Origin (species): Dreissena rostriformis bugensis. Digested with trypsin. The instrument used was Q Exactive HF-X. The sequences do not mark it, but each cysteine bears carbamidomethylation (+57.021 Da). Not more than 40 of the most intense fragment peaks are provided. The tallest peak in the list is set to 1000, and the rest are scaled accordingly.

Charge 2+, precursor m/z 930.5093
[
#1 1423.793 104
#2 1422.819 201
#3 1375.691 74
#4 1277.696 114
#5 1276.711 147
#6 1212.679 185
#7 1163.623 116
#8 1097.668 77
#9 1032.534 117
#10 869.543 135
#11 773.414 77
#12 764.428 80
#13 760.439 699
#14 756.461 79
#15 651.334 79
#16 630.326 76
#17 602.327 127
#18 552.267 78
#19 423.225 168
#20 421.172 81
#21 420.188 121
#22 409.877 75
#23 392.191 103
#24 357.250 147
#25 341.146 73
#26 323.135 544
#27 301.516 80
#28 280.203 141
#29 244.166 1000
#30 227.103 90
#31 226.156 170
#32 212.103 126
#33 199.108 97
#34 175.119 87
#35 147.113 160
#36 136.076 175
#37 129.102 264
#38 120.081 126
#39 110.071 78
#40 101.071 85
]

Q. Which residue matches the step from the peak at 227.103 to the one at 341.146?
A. The difference is 114.043, which corresponds to asparagine (N), residue mass 114.043.

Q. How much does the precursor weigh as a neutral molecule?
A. 1859.004 Da, where the mass equals 2 times (m/z − 1.00728).

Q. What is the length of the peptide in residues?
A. 17 amino acid residues.

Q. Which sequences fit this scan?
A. EPNPPIDEVIQTGIIPK (confidence 0.99)

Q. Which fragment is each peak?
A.
mz,ion
147.113,y1 +K
244.166,y2 +P
357.250,y3 +I
756.461,y7
869.543,y8 +I
1097.668,y10 +EV
1212.679,y11 +D
1422.819,y13 +PI
760.439,y14^2 +P
227.103,b2 +EP
341.146,b3 +N
129.102,y1-H2O
226.156,y2-H2O
323.135,b3-H2O
420.188,b4-H2O
421.172,b4-NH3
630.326,b6-H2O
199.108,a2
212.103,int. PN
423.225,int. PPID
552.267,int. PPIDE
651.334,int. PPIDEV
101.071,immonium Q

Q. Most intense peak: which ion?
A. m/z 244.166, ion y2, the last 2 residues (PK), charge 1+.